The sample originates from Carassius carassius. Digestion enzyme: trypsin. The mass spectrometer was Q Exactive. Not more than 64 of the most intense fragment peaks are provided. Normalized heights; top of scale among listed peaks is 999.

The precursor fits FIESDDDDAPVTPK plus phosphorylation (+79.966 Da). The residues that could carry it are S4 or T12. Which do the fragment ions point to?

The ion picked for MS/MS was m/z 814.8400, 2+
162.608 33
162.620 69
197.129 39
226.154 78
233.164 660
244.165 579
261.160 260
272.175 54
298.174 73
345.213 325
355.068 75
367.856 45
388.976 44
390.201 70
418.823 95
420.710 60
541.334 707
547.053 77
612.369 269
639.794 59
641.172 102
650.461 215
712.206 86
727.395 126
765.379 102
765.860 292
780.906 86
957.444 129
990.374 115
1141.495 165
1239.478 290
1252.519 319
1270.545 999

The ion evidence from y3+ at 345.213, y5+ at 541.334 and y6+ at 612.369 matches a modified S4 and not a modification on T12. It sits on S4: FIES[+79.9663]DDDDAPVTPK.

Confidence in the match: confident, 99%
Peak annotations: 197.129 -> int(PV), 226.154 -> y2-H2O+, 233.164 -> a2+, 244.165 -> y2+, 261.160 -> b2+, 298.174 -> int(PVT), 345.213 -> y3+, 390.201 -> b3+, 541.334 -> y5+, 612.369 -> y6+, 727.395 -> y7+, 957.444 -> y9+, 990.374 -> b9-H3PO4+, 1141.495 -> y11-H3PO4+, 1239.478 -> y11+, 1270.545 -> y12-H3PO4+